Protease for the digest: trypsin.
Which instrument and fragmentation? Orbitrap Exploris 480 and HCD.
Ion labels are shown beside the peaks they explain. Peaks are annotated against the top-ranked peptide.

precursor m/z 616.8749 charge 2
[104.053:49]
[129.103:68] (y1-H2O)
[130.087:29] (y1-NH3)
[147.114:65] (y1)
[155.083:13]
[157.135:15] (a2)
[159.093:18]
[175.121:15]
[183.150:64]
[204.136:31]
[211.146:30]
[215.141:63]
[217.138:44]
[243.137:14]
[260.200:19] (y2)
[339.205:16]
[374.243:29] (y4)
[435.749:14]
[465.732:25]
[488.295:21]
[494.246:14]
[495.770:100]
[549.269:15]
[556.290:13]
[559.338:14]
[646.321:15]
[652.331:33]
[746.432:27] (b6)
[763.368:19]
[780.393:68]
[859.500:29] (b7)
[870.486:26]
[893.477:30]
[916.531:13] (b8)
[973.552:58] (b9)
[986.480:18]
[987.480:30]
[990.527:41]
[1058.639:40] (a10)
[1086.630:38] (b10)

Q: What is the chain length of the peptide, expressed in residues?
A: Its length is 11 residues.

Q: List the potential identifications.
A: ALREYIIGGLK
P(correct): 0.99
Runners-up: none